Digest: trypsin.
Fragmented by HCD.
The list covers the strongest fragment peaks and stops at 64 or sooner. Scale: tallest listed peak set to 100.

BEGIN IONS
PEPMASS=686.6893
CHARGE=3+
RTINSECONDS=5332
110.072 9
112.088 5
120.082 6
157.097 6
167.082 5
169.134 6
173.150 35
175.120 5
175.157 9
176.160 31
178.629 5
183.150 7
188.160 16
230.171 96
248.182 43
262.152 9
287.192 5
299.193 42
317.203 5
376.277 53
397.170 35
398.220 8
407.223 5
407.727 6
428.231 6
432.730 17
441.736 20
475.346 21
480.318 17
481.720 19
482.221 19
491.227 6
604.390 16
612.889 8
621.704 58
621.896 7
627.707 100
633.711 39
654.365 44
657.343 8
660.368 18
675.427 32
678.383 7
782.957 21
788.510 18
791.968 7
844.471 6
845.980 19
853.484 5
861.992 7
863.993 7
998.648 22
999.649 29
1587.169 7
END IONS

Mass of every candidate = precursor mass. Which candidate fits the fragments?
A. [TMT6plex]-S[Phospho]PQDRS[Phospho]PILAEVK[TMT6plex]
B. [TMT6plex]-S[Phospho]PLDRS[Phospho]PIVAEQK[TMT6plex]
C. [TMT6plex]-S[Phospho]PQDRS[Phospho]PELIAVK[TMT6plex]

A, sequence [TMT6plex]-S[Phospho]PQDRS[Phospho]PILAEVK[TMT6plex].

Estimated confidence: very high, 99%
Peak identities:
376.28: y1
475.35: y2
604.39: y3
675.43: y4
788.51: y5
998.65: y7
397.17: b1
398.22: b5-H3PO4++
481.72: b6-H3PO4++
491.23: internal S[Phospho]PIL
112.09: Imm-R-NH3
230.17: tag ion
482.22: b6-H3PO4++ M+1